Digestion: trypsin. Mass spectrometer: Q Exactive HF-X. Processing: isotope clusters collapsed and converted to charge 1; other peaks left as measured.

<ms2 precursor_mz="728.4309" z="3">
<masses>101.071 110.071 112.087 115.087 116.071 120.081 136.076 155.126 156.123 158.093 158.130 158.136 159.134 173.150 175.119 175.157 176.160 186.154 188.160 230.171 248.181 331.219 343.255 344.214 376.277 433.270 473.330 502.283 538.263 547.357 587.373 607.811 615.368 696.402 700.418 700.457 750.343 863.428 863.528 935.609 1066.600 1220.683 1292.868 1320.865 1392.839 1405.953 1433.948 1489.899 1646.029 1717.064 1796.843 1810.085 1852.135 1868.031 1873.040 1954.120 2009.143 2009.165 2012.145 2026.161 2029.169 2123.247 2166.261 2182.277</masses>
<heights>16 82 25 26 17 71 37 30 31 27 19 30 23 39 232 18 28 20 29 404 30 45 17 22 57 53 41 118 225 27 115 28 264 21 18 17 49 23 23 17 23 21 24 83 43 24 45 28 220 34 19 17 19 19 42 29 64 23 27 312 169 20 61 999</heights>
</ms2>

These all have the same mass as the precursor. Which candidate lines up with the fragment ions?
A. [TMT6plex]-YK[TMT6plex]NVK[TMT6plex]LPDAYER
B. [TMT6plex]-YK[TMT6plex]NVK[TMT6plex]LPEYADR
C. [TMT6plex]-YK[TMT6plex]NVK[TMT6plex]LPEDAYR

The answer is A. The number of matched b and y ions is 10 for A, 7 for B and 7 for C.

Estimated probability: 99%
Peak assignments:
- 175.119: y1
- 538.263: y4
- 750.343: y6
- 863.428: y7
- 1220.683: y8
- 1320.865: b5
- 1433.948: b6
- 1646.029: b8
- 1717.064: b9
- 2009.165: b11
- 158.093: y1-NH3
- 1292.868: a5
- 1405.953: a6
- 112.087: immonium R-NH3
- 136.076: immonium Y
- 230.171: cleaved tag